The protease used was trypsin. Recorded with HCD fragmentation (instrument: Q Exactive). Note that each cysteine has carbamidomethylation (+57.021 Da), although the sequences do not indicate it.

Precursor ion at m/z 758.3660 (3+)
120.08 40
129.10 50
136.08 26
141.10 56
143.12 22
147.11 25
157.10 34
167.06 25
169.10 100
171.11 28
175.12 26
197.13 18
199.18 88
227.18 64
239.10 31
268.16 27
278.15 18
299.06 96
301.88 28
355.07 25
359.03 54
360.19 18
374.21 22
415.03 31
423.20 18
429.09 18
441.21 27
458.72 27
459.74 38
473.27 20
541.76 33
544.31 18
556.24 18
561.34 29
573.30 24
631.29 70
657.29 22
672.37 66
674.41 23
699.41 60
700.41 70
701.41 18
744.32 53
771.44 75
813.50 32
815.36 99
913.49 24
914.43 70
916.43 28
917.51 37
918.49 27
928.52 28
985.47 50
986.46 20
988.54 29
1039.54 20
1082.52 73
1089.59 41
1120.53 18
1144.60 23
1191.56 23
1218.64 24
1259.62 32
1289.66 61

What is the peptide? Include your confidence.
1. VPYIAQVM[Oxidation]SDAPAVASTDYMK - 99%

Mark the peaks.
147.11  y1
278.15  y2
441.21  y3
556.24  y4
657.29  y5
744.32  y6
815.36  y7
914.43  y8
985.47  y9
1082.52  y10
541.76  y10 2+
197.13  b2
360.19  b3
473.27  b4
544.31  b5
672.37  b6
771.44  b7
1120.53  b10
1191.56  b11
129.10  y1-H2O
268.16  internal-PAV
374.21  internal-PYI
573.30  internal-PYIAQ
136.08  imm Y